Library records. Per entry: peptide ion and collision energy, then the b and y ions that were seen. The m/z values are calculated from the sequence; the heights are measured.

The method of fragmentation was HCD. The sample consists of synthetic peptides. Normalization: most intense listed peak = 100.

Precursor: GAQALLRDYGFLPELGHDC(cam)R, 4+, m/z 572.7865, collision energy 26
129.066 19 <b2>
175.119 2 <y1>
257.124 20 <b3>
294.121 4 <y4²⁺>
322.632 3 <y5²⁺>
328.162 12 <b4>
328.484 4 <y8³⁺>
335.150 25 <y2>
379.174 8 <y6²⁺>
441.246 5 <b5>
450.177 5 <y3>
492.222 100 <y8²⁺>
548.764 17 <y9²⁺>
578.939 13 <y14³⁺>
587.235 6 <y4>
616.633 30 <y15³⁺>
622.298 2 <y10²⁺>
644.257 22 <y5>
650.809 13 <y11²⁺>
654.328 37 <y16³⁺>
678.007 75 <y17³⁺>
720.693 32 <y18³⁺>
744.372 2 <y19³⁺>
757.341 12 <y6>
789.854 2 <y13²⁺>
825.458 6 <b8>
886.384 6 <y7>
924.446 2 <y15²⁺>
983.436 40 <y8>
1045.542 4 <b10>
1192.611 3 <b11>

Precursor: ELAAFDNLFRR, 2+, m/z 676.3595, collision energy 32
175.119 36 <y1>
243.134 29 <b2>
314.171 22 <b3>
331.220 2 <y2>
353.211 100 <y5²⁺>
385.208 8 <b4>
410.725 5 <y6²⁺>
478.288 4 <y3>
484.259 6 <y7²⁺>
519.778 11 <y8²⁺>
532.277 2 <b5>
555.296 23 <y9²⁺>
591.373 3 <y4>
611.838 39 <y10²⁺>
647.304 7 <b6>
705.415 30 <y5>
820.442 5 <y6>
874.430 1 <b8>
967.511 4 <y7>
1038.548 4 <y8>
1109.585 5 <y9>
1177.600 11 <b10>

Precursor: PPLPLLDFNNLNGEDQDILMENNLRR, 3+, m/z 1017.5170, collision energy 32
175.119 30 <y1>
195.113 26 <b2>
308.197 80 <b3>
336.699 17 <y5²⁺>
401.220 8 <y6²⁺>
405.250 9 <b4>
444.304 4 <y3>
466.740 4 <y7²⁺>
518.334 10 <b5>
523.282 9 <y8²⁺>
579.824 65 <y9²⁺>
631.418 11 <b6>
637.338 4 <y10²⁺>
672.390 7 <y5>
701.367 60 <y11²⁺>
746.445 20 <b7>
758.880 11 <y12²⁺>
851.912 14 <y14²⁺>
908.934 15 <y15²⁺>
932.473 4 <y7>
965.476 14 <y16²⁺>
1007.556 6 <b9>
1022.497 12 <y17²⁺>
1079.519 16 <y18²⁺>
1121.599 8 <b10>
1153.053 53 <y19²⁺>
1158.641 13 <y9>
1210.567 36 <y20²⁺>
1267.109 31 <y21²⁺>
1323.651 14 <y22²⁺>
1372.177 100 <y23²⁺>
1401.727 10 <y11>
1477.245 27 <y25²⁺>
1649.817 5 <b15>

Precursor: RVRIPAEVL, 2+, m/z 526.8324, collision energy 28
132.102 14 <y1>
231.170 16 <y2>
311.711 4 <b5²⁺>
411.751 100 <b7²⁺>
461.285 56 <b8²⁺>
525.362 9 <b4>
528.303 10 <y5>
641.387 3 <y6>
896.556 7 <y8>

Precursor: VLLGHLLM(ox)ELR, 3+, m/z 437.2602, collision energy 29
175.119 8 <y1>
213.160 26 <b2>
288.203 23 <y2>
317.208 1 <b6²⁺>
395.728 1 <y6²⁺>
417.246 6 <y3>
447.267 1 <b8²⁺>
464.258 61 <y7²⁺>
492.768 55 <y8²⁺>
520.324 1 <b5>
549.310 100 <y9²⁺>
564.281 17 <y4>
605.852 47 <y10²⁺>
633.408 1 <b6>
677.365 43 <y5>
790.449 41 <y6>
927.508 3 <y7>
984.530 10 <y8>

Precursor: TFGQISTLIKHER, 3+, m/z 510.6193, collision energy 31
175.119 7 <y1>
249.123 15 <b2>
285.161 1 <y4²⁺>
304.162 2 <y2>
306.145 2 <b3>
341.703 1 <y5²⁺>
398.245 1 <y6²⁺>
434.203 1 <b4>
441.220 11 <y3>
448.769 3 <y7²⁺>
492.285 18 <y8²⁺>
547.287 1 <b5>
548.827 20 <y9²⁺>
569.315 13 <y4>
612.857 6 <y10²⁺>
634.320 1 <b6>
641.367 100 <y11²⁺>
682.399 9 <y5>
714.902 10 <y12²⁺>
795.484 6 <y6>
896.531 6 <y7>
983.563 14 <y8>
1096.647 5 <y9>

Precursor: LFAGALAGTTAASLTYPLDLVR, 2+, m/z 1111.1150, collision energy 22
175.119 16 <y1>
460.255 11 <b5>
502.298 8 <y4>
573.340 23 <b6>
644.377 37 <b7>
701.398 10 <b8>
712.435 100 <y6>
802.446 19 <b9>
875.499 45 <y7>
903.493 10 <b10>
974.531 12 <b11>
976.546 37 <y8>
1045.568 26 <b12>
1089.630 18 <y9>
1176.662 41 <y10>
1247.699 39 <y11>
1318.737 22 <y12>
1346.731 19 <b15>
1419.784 21 <y13>
1520.832 12 <y14>
1577.853 35 <y15>
1648.891 18 <y16>

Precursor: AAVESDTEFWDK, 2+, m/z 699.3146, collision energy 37
143.081 75 <b2>
147.113 27 <y1>
242.150 38 <b3>
262.140 67 <y2>
371.193 5 <b4>
448.219 100 <y3>
458.225 1 <b5>
595.287 74 <y4>
724.330 16 <y5>
825.378 30 <y6>
940.405 15 <y7>
1027.437 53 <y8>
1156.479 32 <y9>
1255.548 5 <y10>
1326.585 1 <y11>

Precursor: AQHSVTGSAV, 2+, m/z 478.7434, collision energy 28
118.086 100 <y1>
189.123 84 <y2>
276.155 7 <y3>
337.162 13 <b3>
384.685 14 <b8²⁺>
420.204 14 <b9²⁺>
424.194 11 <b4>
434.225 5 <y5>
523.262 22 <b5>
624.310 20 <b6>
681.331 18 <b7>
768.363 69 <b8>
839.401 73 <b9>

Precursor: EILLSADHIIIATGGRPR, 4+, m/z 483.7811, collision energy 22
243.134 6 <b2>
272.172 1 <y2>
356.218 2 <b3>
357.704 1 <y7²⁺>
397.575 2 <y11³⁺>
414.246 2 <y8²⁺>
435.918 4 <y12³⁺>
459.597 12 <y13³⁺>
470.788 4 <y9²⁺>
488.607 100 <y14³⁺>
526.302 49 <y15³⁺>
527.330 2 <y10²⁺>
563.997 33 <y16³⁺>
595.859 1 <y11²⁺>
601.691 1 <y17³⁺>
653.373 2 <y12²⁺>
688.891 2 <y13²⁺>
732.408 10 <y14²⁺>
788.950 1 <y15²⁺>

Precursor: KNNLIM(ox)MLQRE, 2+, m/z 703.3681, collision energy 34
148.060 100 <y1>
243.145 28 <b2>
304.162 24 <y2>
357.188 14 <b3>
432.220 32 <y3>
470.272 24 <b4>
545.304 27 <y4>
583.356 13 <b5>
629.842 12 <b10²⁺>
676.345 49 <y5>
730.392 9 <b6>
823.380 67 <y6>
936.464 54 <y7>
1049.548 27 <y8>
1163.591 23 <y9>
1277.634 27 <y10>

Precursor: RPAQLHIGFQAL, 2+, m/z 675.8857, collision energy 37
132.102 14 <y1>
203.139 2 <y2>
254.161 3 <b2>
352.204 100 <b6²⁺>
408.746 24 <b7²⁺>
437.256 74 <b8²⁺>
453.257 10 <b4>
510.791 30 <b9²⁺>
566.341 47 <b5>
574.820 36 <b10²⁺>
610.338 10 <b11²⁺>
648.372 2 <y6>
703.400 61 <b6>
785.430 4 <y7>
816.484 17 <b7>
873.505 15 <b8>
1020.574 16 <b9>

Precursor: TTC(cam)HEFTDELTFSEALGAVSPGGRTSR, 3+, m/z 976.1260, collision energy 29
175.119 30 <y1>
203.103 9 <b2>
262.151 8 <y2>
365.701 13 <y7²⁺>
409.217 9 <y8²⁺>
500.192 39 <b4>
522.781 7 <y11²⁺>
579.323 27 <y12²⁺>
614.841 19 <y13²⁺>
629.235 88 <b5>
722.879 9 <y15²⁺>
730.395 13 <y7>
776.303 31 <b6>
796.413 19 <y16²⁺>
817.427 12 <y8>
846.937 29 <y17²⁺>
916.496 7 <y9>
968.000 90 <y19²⁺>
992.378 12 <b8>
1025.514 26 <y20²⁺>
1044.554 17 <y11>
1076.037 58 <y21²⁺>
1121.420 10 <b9>
1149.572 100 <y22²⁺>
1214.093 83 <y23²⁺>
1282.622 27 <y24²⁺>
1362.638 8 <y25²⁺>

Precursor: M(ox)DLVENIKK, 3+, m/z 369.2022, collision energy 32
147.113 84 <y1>
194.650 8 <y3²⁺>
251.671 6 <y4²⁺>
263.070 38 <b2>
275.208 100 <y2>
316.192 9 <y5²⁺>
365.727 41 <y6²⁺>
376.154 45 <b3>
388.292 57 <y3>
422.269 4 <y7²⁺>
475.222 3 <b4>
480.247 2 <b8²⁺>
502.335 50 <y4>
631.377 73 <y5>
730.446 30 <y6>